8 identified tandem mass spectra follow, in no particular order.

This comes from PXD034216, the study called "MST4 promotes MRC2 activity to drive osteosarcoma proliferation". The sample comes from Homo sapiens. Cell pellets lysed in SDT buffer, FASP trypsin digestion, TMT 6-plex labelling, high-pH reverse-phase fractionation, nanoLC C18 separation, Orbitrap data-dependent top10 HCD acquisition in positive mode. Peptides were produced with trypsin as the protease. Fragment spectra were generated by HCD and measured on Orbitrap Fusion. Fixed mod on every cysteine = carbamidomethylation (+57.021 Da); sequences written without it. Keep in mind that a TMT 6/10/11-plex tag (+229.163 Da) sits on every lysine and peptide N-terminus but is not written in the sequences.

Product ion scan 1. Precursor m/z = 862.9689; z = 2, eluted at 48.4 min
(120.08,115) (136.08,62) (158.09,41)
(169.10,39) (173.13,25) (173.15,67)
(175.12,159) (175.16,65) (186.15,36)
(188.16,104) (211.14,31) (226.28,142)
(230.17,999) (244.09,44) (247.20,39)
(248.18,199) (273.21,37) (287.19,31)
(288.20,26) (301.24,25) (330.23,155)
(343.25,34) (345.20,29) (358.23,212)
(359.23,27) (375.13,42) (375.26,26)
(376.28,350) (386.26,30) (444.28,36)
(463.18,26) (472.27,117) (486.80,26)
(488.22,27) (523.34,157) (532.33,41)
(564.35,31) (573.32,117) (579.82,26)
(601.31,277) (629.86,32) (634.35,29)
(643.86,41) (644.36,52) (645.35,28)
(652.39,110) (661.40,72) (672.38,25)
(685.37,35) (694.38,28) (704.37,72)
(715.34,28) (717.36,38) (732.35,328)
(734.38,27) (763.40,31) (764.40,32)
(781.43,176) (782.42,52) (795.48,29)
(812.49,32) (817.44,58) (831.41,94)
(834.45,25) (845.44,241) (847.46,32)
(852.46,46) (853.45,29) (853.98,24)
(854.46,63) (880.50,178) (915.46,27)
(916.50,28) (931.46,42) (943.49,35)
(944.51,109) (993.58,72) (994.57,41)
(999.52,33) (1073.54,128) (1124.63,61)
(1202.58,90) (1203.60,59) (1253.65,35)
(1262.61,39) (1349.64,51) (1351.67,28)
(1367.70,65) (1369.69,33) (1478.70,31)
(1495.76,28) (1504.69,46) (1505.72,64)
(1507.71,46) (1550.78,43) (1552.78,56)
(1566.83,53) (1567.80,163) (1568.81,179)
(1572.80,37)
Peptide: QNEMIVEEFK (confidence 99%)
Formula: C71[13C]8H127N15[15N]2O23S
Error: +0.7 ppm
Taxon: Homo sapiens
Labelled peaks:
120.08: imm(F)
230.17: intact tag
244.09: NE internal
330.23: a1
358.23: b1
375.13: NEM internal
376.28: y1
444.28: a2
472.27: b2
488.22: NEMI internal
523.34: y2
573.32: a3
601.31: b3
652.39: y3
715.34: b4-NH3
732.35: b4
764.40: y4-NH3
781.43: y4
817.44: a5
845.44: b5
853.98: precursor-H2O 2+
854.46: precursor-NH3 2+
880.50: y5
916.50: a6
944.51: b6
993.58: y6
1073.54: b7
1124.63: y7
1202.58: b8
1253.65: y8
1349.64: b9
1367.70: y9

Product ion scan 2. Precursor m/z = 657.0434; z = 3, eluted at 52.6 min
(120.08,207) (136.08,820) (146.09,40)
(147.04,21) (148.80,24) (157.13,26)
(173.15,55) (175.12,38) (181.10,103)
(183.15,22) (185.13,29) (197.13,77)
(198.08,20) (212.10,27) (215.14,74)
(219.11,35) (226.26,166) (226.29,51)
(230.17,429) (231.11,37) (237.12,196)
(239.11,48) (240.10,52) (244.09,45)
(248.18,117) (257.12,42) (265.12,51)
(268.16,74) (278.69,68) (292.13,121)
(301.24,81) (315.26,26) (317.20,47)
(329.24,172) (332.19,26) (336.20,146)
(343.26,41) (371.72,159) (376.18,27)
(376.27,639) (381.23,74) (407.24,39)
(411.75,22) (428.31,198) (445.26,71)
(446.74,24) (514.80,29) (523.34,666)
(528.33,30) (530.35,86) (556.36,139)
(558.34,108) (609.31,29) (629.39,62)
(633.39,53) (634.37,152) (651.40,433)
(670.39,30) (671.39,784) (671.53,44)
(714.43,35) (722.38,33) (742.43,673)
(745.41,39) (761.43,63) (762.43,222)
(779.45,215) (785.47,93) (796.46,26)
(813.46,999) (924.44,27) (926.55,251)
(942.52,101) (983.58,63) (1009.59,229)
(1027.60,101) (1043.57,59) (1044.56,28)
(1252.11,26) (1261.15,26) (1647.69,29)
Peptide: VVQDAALTYQQFK (confidence 99%)
Formula: C85[13C]8H147N19[15N]2O25
Error: -0.1 ppm
Taxon: Homo sapiens
Labelled peaks:
120.08: imm(F)
136.08: imm(Y)
157.13: AL-CO internal
185.13: AL internal
197.13: LT-H2O internal
215.14: LT internal
230.17: intact tag
237.12: TY-CO internal
244.09: QD internal
257.12: QQ internal
265.12: TY internal
292.13: YQ internal
301.24: a1
329.24: b1
376.27: y1
428.31: b2
523.34: y2
556.36: b3
633.39: y3-H2O
634.37: y3-NH3
651.40: y3
671.39: b4
714.43: a5
742.43: b5
762.43: y4-NH3
779.45: y4
785.47: a6
813.46: b6
926.55: b7
942.52: y5
1009.59: b8-H2O
1027.60: b8
1043.57: y6

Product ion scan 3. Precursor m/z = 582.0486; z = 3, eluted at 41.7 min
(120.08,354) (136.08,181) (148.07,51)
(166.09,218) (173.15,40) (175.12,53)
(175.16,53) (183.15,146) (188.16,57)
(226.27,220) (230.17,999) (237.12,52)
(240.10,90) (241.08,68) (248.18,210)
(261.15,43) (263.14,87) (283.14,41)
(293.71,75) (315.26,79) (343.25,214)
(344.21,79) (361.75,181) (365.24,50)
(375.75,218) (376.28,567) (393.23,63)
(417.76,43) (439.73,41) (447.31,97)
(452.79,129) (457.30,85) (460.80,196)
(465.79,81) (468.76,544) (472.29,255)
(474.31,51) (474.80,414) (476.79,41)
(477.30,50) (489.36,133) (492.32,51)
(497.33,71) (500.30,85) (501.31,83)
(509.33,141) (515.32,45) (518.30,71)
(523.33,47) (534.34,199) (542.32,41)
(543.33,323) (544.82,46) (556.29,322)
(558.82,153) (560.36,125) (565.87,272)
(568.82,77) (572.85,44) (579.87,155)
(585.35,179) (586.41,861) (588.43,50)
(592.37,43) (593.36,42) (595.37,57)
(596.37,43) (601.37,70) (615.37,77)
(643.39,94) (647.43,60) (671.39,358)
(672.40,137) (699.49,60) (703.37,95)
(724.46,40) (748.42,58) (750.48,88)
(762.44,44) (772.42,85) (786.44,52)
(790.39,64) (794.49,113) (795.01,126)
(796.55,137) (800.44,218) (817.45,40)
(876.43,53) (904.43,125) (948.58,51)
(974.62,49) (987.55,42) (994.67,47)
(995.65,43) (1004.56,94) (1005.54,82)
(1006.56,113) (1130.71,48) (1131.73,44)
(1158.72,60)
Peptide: YKPTPIPIK (confidence 99%)
Formula: C76[13C]12H145N14[15N]3O18
Error: -1.6 ppm
Taxon: Homo sapiens
Labelled peaks:
136.08: imm(Y)
230.17: intact tag
293.71: y3 2+
365.24: a1
375.75: b2 2+
376.28: y1
393.23: b1
465.79: b4-H2O 2+
474.80: b4 2+
489.36: y2
523.33: b5 2+
579.87: b6 2+
586.41: y3
699.49: y4
750.48: b2
796.55: y5
948.58: b4
1158.72: b6

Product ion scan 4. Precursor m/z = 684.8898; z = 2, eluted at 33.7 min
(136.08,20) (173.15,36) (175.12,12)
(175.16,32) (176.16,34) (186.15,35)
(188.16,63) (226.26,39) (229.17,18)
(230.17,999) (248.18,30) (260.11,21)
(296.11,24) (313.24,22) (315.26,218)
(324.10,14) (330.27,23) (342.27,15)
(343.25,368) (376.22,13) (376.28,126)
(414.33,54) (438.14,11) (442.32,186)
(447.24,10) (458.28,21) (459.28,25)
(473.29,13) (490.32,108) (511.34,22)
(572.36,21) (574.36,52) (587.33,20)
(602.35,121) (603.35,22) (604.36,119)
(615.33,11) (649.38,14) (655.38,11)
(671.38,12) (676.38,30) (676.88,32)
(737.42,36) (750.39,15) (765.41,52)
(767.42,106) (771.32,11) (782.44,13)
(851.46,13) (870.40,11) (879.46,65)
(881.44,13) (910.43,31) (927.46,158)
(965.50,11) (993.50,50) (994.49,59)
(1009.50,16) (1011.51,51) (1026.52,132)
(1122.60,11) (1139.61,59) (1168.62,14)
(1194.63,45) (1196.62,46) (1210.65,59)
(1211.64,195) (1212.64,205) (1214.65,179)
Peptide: LVCYNNK (confidence 99%)
Formula: C55[13C]8H103N13[15N]2O16S
Error: +1.0 ppm
Taxon: Homo sapiens
Labelled peaks:
136.08: imm(Y)
230.17: intact tag
260.11: VC internal
296.11: CY-CO internal
315.26: a1
324.10: CY internal
343.25: b1
376.28: y1
414.33: a2
438.14: CYN internal
442.32: b2
473.29: y2-NH3
490.32: y2
574.36: a3
587.33: y3-NH3
602.35: b3
604.36: y3
676.38: precursor-NH3 2+
676.88: precursor-NH3 2+ 13C
737.42: a4
750.39: y4-NH3
765.41: b4
767.42: y4
851.46: a5
879.46: b5
910.43: y5-NH3
927.46: y5
993.50: b6
1009.50: y6-NH3
1026.52: y6

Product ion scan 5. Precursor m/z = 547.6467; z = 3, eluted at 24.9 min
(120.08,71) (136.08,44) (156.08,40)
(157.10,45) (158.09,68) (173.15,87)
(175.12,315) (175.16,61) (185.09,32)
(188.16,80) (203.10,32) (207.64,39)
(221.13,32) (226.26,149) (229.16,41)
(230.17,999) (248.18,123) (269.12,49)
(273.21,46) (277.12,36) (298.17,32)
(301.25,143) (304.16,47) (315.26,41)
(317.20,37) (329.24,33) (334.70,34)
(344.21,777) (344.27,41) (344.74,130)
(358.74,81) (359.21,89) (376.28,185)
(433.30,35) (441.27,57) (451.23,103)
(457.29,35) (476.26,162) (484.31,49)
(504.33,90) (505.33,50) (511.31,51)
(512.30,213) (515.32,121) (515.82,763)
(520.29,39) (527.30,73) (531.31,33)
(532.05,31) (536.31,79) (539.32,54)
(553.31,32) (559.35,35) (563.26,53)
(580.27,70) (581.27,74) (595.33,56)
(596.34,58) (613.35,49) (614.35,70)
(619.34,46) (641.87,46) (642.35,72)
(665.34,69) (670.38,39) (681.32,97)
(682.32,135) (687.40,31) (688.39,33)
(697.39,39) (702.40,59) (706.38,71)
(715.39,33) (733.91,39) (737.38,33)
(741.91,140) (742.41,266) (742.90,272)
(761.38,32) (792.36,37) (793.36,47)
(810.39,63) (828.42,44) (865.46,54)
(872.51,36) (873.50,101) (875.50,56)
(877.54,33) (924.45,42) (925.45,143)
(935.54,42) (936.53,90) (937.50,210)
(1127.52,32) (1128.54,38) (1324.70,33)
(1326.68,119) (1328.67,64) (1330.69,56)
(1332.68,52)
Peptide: EKPYECK (confidence 90%)
Formula: C65[13C]12H124N13[15N]3O20S
Error: -1.8 ppm
Labelled peaks:
136.08: imm(Y)
230.17: intact tag
358.74: b2 2+
359.21: b1
376.28: y1
536.31: y2
553.31: b5 2+
641.87: y6 2+
665.34: y3
810.39: y4-H2O
828.42: y4
925.45: y5

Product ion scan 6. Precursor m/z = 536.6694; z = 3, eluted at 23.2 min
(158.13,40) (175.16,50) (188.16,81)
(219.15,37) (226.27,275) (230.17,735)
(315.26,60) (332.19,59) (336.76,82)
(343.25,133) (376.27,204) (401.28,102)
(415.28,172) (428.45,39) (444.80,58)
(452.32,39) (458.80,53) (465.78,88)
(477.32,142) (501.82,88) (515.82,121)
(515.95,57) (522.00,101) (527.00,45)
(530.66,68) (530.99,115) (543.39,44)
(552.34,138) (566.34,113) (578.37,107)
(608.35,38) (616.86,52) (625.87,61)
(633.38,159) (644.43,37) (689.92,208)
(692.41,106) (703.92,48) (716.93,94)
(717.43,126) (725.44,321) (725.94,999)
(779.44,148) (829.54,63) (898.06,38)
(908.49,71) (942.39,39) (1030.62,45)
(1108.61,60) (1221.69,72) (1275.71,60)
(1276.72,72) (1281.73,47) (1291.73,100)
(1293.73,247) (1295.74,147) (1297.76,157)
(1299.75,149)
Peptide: LKESNTTK (confidence 99%)
Formula: C62[13C]12H129N14[15N]3O21
Error: +0.1 ppm
Taxon: Homo sapiens
Labelled peaks:
230.17: intact tag
315.26: a1
343.25: b1
376.27: y1
415.28: b3 2+
458.80: b4 2+
477.32: y2
515.82: b5 2+
530.66: precursor-H2O 3+
530.99: precursor-NH3 3+
566.34: b6 2+
578.37: y3
608.35: b7-NH3 2+
616.86: b7 2+
633.38: y7 2+
692.41: y4
779.44: y5
829.54: b3
908.49: y6
1030.62: b5

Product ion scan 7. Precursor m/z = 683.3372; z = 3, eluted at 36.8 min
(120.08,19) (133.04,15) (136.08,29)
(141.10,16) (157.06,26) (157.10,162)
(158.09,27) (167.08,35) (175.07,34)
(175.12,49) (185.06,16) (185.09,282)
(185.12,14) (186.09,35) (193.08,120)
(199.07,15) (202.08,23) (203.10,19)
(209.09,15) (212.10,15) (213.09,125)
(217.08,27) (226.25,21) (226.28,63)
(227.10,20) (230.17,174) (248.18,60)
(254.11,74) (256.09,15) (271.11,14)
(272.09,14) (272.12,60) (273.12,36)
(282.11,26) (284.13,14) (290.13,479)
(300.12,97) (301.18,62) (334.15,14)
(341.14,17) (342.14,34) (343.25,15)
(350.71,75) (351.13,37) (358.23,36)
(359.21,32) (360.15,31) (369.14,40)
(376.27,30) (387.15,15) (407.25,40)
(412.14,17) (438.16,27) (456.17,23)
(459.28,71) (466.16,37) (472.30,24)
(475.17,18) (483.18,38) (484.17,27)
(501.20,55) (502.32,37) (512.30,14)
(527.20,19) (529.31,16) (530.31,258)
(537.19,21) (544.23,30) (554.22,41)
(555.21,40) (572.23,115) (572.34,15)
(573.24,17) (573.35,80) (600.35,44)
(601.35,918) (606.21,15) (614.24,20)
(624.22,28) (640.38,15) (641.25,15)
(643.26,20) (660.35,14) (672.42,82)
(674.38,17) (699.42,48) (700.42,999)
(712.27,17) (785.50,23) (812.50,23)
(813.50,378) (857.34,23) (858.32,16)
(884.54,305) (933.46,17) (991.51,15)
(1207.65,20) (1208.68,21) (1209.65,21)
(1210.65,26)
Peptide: GATAAVLAPDSSNASSEPSS (confidence 90%)
Formula: C81[13C]4H139N22[15N]O35
Error: -0.5 ppm
Taxon: Homo sapiens
Labelled peaks:
157.10: PS-CO internal
158.09: NA-CO internal
167.08: PS-H2O internal
175.07: y2-H2O
185.09: PS internal
186.09: NA internal
193.08: y2
199.07: SE-H2O internal
202.08: SN internal
209.09: EP-H2O internal
213.09: PD internal
217.08: SE internal
227.10: EP internal
230.17: intact tag
272.12: y3-H2O
273.12: SNA internal
282.11: PDS-H2O internal
290.13: y3
300.12: PDS internal
358.23: b2
360.15: SSNA internal
387.15: PDSS internal
459.28: b3
501.20: PDSSN internal
502.32: a4
512.30: b4-H2O
530.31: b4
572.23: PDSSNA internal
601.35: b5
672.42: a6
700.42: b6
813.50: b7
884.54: b8

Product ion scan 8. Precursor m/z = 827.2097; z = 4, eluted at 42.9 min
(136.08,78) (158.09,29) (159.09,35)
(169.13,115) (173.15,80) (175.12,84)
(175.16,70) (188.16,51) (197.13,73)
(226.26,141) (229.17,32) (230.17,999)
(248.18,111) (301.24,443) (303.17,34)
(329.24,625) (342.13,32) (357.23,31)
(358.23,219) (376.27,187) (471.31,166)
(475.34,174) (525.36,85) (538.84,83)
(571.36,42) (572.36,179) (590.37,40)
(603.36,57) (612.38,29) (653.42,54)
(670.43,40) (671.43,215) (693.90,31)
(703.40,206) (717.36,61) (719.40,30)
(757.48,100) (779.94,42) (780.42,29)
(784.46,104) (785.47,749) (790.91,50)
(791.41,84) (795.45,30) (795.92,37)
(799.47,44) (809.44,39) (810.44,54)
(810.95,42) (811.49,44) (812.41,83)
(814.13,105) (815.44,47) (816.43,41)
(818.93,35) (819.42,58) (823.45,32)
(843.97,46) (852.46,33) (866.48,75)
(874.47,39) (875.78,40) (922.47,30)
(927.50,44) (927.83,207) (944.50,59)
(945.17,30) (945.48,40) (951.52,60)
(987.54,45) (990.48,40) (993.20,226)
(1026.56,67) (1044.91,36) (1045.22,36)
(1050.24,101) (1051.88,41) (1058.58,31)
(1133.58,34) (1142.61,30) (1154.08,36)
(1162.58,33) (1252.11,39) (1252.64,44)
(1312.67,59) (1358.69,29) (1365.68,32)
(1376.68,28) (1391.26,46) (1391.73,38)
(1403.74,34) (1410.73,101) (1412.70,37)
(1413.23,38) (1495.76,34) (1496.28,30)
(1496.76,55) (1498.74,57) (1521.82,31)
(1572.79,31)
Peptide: VPVPEDKYTAQVDAEEKEDVK (confidence 99%)
Formula: C136[13C]16H245N29[15N]4O47
Error: -3.5 ppm
Taxon: Homo sapiens
Labelled peaks:
136.08: imm(Y)
230.17: intact tag
301.24: a1
329.24: b1
342.13: PED internal
376.27: y1
475.34: y2
525.36: b3
538.84: y5 2+
572.36: y3-H2O
590.37: y3
603.36: y6 2+
612.38: b7 2+
693.90: b8 2+
703.40: y8 2+
719.40: y4
779.94: b10 2+
810.44: y10 2+
814.13: y15 3+
843.97: b11 2+
852.46: y16 3+
866.48: b6
874.47: y11 2+
927.83: y18 3+
944.50: b19 3+
951.52: y13-H2O 2+
993.20: y20 3+
1391.26: y18 2+